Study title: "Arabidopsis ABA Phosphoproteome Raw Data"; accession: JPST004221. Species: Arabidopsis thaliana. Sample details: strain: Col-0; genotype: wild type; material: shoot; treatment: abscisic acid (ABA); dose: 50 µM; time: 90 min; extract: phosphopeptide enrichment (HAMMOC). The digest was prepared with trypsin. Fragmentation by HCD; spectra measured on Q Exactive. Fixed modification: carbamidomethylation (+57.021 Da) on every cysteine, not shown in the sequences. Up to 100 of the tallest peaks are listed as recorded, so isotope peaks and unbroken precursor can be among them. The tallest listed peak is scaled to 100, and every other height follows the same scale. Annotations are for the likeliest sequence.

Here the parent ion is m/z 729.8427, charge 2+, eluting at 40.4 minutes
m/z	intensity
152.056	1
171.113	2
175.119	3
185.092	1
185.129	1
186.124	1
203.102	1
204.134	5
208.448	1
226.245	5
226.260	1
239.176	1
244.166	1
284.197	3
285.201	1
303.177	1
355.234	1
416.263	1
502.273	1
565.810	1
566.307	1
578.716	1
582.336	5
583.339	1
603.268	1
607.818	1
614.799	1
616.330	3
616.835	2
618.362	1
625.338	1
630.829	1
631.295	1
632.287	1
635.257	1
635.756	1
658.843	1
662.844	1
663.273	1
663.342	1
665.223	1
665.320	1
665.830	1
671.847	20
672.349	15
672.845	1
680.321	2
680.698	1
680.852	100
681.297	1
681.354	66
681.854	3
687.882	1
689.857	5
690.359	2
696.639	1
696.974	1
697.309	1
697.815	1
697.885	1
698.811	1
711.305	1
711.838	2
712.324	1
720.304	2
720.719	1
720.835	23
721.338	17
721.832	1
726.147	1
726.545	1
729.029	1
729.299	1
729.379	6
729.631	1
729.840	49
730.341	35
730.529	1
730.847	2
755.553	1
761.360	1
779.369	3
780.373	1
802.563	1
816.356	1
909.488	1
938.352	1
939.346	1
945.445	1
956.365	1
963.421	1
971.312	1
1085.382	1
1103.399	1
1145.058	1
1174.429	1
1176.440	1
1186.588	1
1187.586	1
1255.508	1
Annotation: y1 at 175.119 | y2 at 303.177 | y3 at 416.263 | y5 at 680.321 | y10^2 at 614.799 | y11^2 at 665.320 | b7 at 779.369 | y5-H3PO4 at 582.336 | y10-H3PO4^2 at 565.810 | y11-H3PO4^2 at 616.330 | b7-H2O at 761.360 | b9-H3PO4 at 945.445 | b11-H3PO4 at 1186.588 | a2 at 203.102 | p-H3PO4^2 at 680.852 | p-H2O^2 at 720.835 | p^2 at 729.840 | y10-H3PO4^2+i at 566.307 | y5-H3PO4+i at 583.339 | y11-H3PO4^2+i at 616.835 | p-H3PO4^2+i at 681.354 | p-H3PO4^2+2i at 681.854 | p-H2O^2+i at 721.338 | p^2+i at 730.341 | p^2+2i at 730.847 | b7+i at 780.373 | b11-H3PO4+i at 1187.586
Best candidate: ETGFSTRPS(ph)LQR
Probability correct: 90%
Mods: phosphorylation on S9; Order not shown by the fragments: G3-R7, P8-S9